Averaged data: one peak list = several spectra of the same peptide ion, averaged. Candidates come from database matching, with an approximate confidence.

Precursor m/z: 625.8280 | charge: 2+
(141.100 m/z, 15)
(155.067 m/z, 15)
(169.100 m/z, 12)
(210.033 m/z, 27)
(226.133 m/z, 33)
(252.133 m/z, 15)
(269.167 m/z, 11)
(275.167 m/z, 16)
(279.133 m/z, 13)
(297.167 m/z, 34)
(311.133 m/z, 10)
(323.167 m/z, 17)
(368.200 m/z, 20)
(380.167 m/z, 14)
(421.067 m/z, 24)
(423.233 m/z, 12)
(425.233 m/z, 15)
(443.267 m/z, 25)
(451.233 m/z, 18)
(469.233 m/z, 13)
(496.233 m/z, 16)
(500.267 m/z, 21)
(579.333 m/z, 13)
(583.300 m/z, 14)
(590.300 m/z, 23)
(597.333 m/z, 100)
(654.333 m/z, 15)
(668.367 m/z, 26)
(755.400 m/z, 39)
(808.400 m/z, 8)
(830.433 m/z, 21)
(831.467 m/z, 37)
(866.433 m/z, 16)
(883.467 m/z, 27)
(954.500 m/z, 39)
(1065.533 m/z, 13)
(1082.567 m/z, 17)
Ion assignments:
y3 +GAK	275.167
y5 +PA	443.267
y6 +G	500.267
y7 +P	597.333
y8 +A	668.367
y9 +S	755.400
y10 +Q	883.467
y11 +A	954.500
y12 +Q	1082.567
y13 2+ +P	590.300
b2 +AP	169.100
b3 +Q	297.167
b4 +A	368.200
b5 +Q	496.233
b6 +S	583.300
b7 +A	654.333
b9 +PG	808.400
y10-NH3	866.433
y11-NH3 2+	469.233
y12-NH3	1065.533
a2	141.100
a3	269.167
internal PGP	252.133
internal APGP	323.167
internal PGPAGA	451.233
Call: APQAQSAPGPAGAK
Match probability: 0.99
Formula: C53H87N17O18; Calculated mass: 1249.6415 Da; Intensity explained: 71%; Cleavages seen: 10 of 13; From protein: Protein bassoon (Bsn, O88778); Position in protein: 3871-3884; Order taken from the database: P10-A11, G12-K14

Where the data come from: Organism of origin: Rattus norvegicus. Precursor fragmentation: CID.